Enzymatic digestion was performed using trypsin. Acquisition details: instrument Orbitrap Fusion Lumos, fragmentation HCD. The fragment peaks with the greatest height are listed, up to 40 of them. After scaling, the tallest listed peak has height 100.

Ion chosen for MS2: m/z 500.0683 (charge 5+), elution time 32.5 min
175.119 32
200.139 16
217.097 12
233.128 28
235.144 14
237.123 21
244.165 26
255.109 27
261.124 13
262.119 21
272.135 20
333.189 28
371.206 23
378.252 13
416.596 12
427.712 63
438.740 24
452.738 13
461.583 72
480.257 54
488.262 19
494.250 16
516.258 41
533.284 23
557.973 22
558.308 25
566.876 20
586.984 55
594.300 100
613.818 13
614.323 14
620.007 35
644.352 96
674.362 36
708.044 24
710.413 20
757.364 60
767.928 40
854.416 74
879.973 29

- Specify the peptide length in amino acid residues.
  The peptide has 21 residues.

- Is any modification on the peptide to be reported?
  No reportable modification.

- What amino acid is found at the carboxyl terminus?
  Arginine [R].

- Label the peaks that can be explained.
  * 175.119 = y1
* 566.876 = y9++
* 378.252 = y9+++
* 416.596 = y10+++
* 710.413 = y12++
* 767.928 = y13++
* 557.973 = y14+++
* 879.973 = y15++
* 586.984 = y15+++
* 620.007 = y16+++
* 674.362 = y17+++
* 708.044 = y18+++
* 262.119 = b2
* 558.308 = y14+++ isotope

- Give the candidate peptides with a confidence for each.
  FNLTYVSHDGDDKKRPVIVHR
Confidence: confident, 99%
Likely interfering peptide: DRPFKPYNFSAR [z=3] - b2 272.135, y3 333.189, y4 480.257, b4 516.258, y5 594.300, b5 644.352, y6 757.364, y7 854.416